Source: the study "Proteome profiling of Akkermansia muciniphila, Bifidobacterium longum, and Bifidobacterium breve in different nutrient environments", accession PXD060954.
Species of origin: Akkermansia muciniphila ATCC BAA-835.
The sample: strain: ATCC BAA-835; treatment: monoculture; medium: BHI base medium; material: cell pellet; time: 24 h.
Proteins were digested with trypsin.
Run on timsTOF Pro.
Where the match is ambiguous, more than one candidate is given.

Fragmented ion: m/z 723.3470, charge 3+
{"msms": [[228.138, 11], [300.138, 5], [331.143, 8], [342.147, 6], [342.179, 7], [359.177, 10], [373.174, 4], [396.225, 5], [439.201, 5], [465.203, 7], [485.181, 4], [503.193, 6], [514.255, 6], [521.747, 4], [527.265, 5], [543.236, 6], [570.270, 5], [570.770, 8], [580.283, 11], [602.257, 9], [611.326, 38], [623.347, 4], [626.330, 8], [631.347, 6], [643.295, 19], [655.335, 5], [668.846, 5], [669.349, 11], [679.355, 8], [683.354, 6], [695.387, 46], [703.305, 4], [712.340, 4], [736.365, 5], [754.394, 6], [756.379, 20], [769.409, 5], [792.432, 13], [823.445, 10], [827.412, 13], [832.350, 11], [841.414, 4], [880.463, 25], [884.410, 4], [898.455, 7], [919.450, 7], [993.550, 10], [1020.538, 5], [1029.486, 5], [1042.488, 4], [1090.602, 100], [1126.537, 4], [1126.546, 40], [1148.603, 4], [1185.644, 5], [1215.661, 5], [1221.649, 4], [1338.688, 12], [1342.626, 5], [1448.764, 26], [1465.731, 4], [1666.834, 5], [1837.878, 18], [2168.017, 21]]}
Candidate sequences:
* C[+57.0215]GIGDVTEPLPMAAIEAMHR, probability 99%
Calculated mass: 2167.0224 Da | Mass error: -1.5 ppm | Intensity explained: 31% | Bonds covered: 12 of 19 | Protein: LL-diaminopimelate aminotransferase (Amuc_1185, B2URC5) | Taxon: Akkermansia muciniphila | Precursor neutral mass: 2167.019 Da | Residues whose order the peaks leave open: C1-I3, G4-D5, P9-L10, A17-R20
Fragment ions: 300.138 -> internal PMA, 331.143 -> b3, 373.174 -> internal GDVT, 485.181 -> b5-H2O, 503.193 -> b5, 514.255 -> y4, 602.257 -> b6, 643.295 -> y5, 668.846 -> y12(2+), 703.305 -> b7, 756.379 -> y6, 827.412 -> y7, 832.350 -> b8, 898.455 -> y8, 919.450 -> y17(2+), 1029.486 -> y9, 1042.488 -> b10, 1126.546 -> y10, 1465.731 -> y13, 1837.878 -> y17, 2168.017 -> precursor